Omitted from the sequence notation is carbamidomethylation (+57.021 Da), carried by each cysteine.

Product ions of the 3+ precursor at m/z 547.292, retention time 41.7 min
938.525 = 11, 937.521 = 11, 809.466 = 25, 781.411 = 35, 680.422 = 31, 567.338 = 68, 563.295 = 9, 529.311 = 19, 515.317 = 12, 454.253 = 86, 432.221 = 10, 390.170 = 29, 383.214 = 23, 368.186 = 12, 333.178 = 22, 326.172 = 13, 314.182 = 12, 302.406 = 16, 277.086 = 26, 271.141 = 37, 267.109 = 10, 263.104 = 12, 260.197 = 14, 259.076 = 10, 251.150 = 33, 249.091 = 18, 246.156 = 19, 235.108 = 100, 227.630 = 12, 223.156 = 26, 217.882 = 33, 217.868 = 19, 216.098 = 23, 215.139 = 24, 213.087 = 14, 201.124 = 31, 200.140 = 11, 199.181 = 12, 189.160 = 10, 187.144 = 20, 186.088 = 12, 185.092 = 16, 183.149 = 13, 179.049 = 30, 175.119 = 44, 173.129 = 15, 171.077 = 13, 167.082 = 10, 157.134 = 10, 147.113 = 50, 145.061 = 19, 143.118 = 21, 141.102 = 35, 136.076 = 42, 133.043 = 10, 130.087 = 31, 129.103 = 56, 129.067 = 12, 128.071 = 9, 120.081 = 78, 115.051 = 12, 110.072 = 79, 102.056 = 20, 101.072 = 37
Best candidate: M(ox)EIAK(gg)QELIAHAR - secure
Formula: C69H118N22O22S
Calculated monoisotopic mass: 1638.8512 Da
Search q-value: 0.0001
Taxon: Homo sapiens
Neutral mass: 1638.854 Da
Order not fixed by the main ion series: M1-E2, A4-K5
Annotation:
938.525 = 11 [y8 iso1], 937.521 = 11 [y8], 809.466 = 25 [y7], 781.411 = 35 [?], 680.422 = 31 [y6], 567.338 = 68 [y5], 563.295 = 9 [?], 529.311 = 19 [?], 515.317 = 12 [?], 454.253 = 86 [y4], 432.221 = 10 [?], 390.170 = 29 [b3], 383.214 = 23 [y3], 368.186 = 12 [?], 333.178 = 22 [?], 326.172 = 13 [b3-CH4SO], 314.182 = 12 [?], 302.406 = 16 [?], 277.086 = 26 [b2], 271.141 = 37 [?], 267.109 = 10 [?], 263.104 = 12 [?], 260.197 = 14 [?], 259.076 = 10 [b2-H2O], 251.150 = 33 [?], 249.091 = 18 [a2], 246.156 = 19 [y2], 235.108 = 100 [?], 227.630 = 12 [y4²⁺], 223.156 = 26 [?], 217.882 = 33 [?], 217.868 = 19 [?], 216.098 = 23 [?], 215.139 = 24 [?], 213.087 = 14 [b2-CH4SO], 201.124 = 31 [?], 200.140 = 11 [?], 199.181 = 12 [?], 189.160 = 10 [?], 187.144 = 20 [?], 186.088 = 12 [?], 185.092 = 16 [?], 183.149 = 13 [?], 179.049 = 30 [?], 175.119 = 44 [y1], 173.129 = 15 [?], 171.077 = 13 [?], 167.082 = 10 [?], 157.134 = 10 [?], 147.113 = 50 [?], 145.061 = 19 [?], 143.118 = 21 [?], 141.102 = 35 [?], 136.076 = 42 [?], 133.043 = 10 [?], 130.087 = 31 [?], 129.103 = 56 [?], 129.067 = 12 [?], 128.071 = 9 [?], 120.081 = 78 [?], 115.051 = 12 [?], 110.072 = 79 [imm. H], 102.056 = 20 [imm. E], 101.072 = 37 [imm. Q]

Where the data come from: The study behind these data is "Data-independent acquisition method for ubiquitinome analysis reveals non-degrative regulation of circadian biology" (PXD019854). Origin (species): Homo sapiens. Sample details: strain: U2OS; material: cells; treatment: MG132 (proteasome inhibitor); dose: 10 µM; time: 4 h; medium: DMEM with 10% fetal bovine serum; extract: diGly (K-ε-GG) antibody enrichment; fraction: pool P1. Proteolysis: trypsin. For these measurements the instrument was Q Exactive and fragmentation was done by HCD.